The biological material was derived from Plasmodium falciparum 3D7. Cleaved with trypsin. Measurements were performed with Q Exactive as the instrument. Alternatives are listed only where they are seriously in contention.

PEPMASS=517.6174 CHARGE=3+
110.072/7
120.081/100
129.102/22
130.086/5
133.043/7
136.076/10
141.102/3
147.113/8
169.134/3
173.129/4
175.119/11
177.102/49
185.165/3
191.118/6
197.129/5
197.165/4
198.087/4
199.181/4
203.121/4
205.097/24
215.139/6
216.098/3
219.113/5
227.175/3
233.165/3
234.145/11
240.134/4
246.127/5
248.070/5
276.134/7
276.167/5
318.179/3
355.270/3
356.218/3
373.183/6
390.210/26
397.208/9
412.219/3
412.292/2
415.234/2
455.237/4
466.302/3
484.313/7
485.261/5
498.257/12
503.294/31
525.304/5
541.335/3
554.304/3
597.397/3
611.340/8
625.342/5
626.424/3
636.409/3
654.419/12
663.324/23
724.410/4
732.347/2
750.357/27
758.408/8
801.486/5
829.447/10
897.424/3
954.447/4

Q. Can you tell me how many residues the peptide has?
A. Its length is 13 residues.

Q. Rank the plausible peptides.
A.
1. KLIEIGFSC[Carbamidomethyl]LNTR | 0.99

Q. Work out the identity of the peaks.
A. 120.081 imm F | 133.043 imm C(cam) | 169.134 b3-H2O++ | 175.119 y1+ | 177.102 internal GF-CO | 198.087 internal NT-H2O | 199.181 internal LI-CO | 205.097 internal GF | 216.098 internal NT | 227.175 internal LI | 234.145 b4-NH3++ | 248.070 internal SC[Carbamidomethyl] | 276.167 y2+ | 318.179 internal IGF | 355.270 b3+ | 356.218 internal LIE | 373.183 y3-NH3+ | 390.210 y3+ | 466.302 b4-H2O+ | 484.313 b4+ | 503.294 y4+ | 597.397 b5+ | 626.424 a6+ | 636.409 b6-H2O+ | 654.419 b6+ | 663.324 y5+ | 732.347 y6-H2O+ | 750.357 y6+ | 801.486 b7+ | 897.424 y7+ | 954.447 y8+

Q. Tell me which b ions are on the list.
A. b3, b4, b5, b6 and b7.

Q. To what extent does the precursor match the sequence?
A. Theory gives m/z 517.6168; the error is then +1.1 ppm.

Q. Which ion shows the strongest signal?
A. m/z 120.081 is due to imm F, that is, the immonium ion of phenylalanine.